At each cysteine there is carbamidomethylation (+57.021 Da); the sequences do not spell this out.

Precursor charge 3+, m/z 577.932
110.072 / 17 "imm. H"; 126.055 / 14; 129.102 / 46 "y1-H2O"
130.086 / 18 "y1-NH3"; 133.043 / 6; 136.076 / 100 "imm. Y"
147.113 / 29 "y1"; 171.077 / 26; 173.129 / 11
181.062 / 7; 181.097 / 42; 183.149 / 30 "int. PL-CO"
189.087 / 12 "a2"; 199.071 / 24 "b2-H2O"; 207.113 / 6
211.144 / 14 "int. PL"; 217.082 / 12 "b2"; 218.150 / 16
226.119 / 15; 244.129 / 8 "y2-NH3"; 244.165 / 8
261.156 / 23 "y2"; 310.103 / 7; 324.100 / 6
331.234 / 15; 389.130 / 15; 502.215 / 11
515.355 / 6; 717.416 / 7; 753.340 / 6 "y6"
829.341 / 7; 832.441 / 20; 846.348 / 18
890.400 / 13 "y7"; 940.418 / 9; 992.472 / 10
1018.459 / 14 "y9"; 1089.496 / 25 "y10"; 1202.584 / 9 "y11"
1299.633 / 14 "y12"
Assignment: ESESPLAGAHDDYVNK
Probability correct: 99%
Also possible: -
Chemical formula: C73H110N20O29
Matched intensity: 60%
Bonds covered: 9 of 15
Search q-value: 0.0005
Order not shown by the fragments: E1-S2, E3-S4, G8-A9, D11-V14

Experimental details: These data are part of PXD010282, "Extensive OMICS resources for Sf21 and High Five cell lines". Species in the dataset: Spodoptera frugiperda and Trichoplusia ni. Conditions of this sample: strain: Sf21; material: cells; extract: tryptic peptides, high pH reversed-phase prefractionated; method: MaxQuant Andromeda peak list, HCD FTMS. The enzyme used for digestion was trypsin. Note that fragments of known charge are reported as if singly charged.